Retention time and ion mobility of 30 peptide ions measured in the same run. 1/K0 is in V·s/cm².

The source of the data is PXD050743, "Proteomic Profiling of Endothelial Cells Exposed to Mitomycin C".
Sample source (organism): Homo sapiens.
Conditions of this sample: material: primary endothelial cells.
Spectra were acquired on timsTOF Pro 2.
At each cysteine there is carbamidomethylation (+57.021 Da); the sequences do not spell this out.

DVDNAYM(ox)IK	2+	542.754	15.8	0.882
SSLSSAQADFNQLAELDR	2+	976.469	46.4	1.160
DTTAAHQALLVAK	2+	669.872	18.2	1.041
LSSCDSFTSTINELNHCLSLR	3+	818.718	53.7	1.017
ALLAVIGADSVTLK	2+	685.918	51.7	1.055
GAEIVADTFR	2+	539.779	26.3	0.872
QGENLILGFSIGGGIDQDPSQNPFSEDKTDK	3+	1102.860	56.6	1.072
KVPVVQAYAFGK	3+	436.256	27.2	0.781
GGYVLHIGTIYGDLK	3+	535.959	44.7	0.816
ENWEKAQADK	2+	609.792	9.2	0.940
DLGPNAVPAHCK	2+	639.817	12.5	0.939
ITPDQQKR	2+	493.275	5.5	0.837
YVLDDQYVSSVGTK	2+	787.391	29.3	1.044
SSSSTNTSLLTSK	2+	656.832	14.5	0.982
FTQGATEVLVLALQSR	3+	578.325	56.4	0.882
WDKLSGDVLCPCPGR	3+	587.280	30.6	0.818
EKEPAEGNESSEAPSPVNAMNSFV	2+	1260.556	44.0	1.272
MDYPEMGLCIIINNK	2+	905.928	55.0	1.126
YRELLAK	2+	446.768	11.9	0.819
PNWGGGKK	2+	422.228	6.0	0.784
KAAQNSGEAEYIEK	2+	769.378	9.3	1.020
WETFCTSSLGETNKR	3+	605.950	26.5	0.885
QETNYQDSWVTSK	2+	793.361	19.5	1.026
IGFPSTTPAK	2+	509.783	22.0	0.840
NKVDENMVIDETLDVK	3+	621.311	35.6	0.871
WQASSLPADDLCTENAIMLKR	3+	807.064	43.4	1.000
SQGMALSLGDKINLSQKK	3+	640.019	30.7	0.937
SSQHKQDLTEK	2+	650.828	2.6	0.934
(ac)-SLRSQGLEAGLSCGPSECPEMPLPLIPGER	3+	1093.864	60.7	1.071
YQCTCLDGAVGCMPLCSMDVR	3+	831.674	46.9	1.062